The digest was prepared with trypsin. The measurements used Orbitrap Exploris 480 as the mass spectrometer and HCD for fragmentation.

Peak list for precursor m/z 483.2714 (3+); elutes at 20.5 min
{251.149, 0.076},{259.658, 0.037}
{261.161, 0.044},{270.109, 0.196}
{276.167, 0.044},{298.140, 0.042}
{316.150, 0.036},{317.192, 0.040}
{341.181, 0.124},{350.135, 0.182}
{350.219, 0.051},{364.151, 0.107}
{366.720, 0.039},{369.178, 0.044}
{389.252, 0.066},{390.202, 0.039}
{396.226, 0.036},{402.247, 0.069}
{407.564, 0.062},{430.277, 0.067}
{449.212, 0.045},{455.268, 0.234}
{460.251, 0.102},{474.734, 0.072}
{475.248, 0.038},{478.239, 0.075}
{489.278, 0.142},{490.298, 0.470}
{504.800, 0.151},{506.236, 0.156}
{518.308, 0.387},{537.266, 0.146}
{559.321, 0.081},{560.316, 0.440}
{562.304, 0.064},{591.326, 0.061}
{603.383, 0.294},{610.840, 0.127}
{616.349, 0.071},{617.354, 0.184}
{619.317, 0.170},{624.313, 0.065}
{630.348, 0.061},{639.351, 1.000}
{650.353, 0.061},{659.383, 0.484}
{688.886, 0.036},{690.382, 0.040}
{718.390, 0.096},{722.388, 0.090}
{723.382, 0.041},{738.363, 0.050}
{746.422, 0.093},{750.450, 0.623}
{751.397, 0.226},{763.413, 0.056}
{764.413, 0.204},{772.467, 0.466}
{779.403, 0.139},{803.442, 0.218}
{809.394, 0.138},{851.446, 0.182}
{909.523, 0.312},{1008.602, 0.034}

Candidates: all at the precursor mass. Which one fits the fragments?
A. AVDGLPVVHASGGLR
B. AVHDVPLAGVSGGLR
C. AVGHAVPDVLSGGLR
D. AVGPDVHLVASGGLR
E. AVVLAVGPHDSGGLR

D

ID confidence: 0.99
Ion assignments: 639.351: y13++, 659.383: y7, 772.467: y8, 560.316: y6, 909.523: y9, 455.268: y9++, 270.109: internal-GPD, 504.800: y10++, 489.278: y5, 610.840: y12++, 402.247: y4, 407.564: y12+++, 630.348: y13-H2O++, 350.219: internal-VHL, 449.212: internal-PDVH, 369.178: internal-VGPD, 688.886: y14++, 1008.602: y10
Apparently also in the isolation window: SEFLTITR (2+), giving 276.167: y2, 364.151: b3, 389.252: y3, 490.298: y4, 603.383: y5, 750.450: y6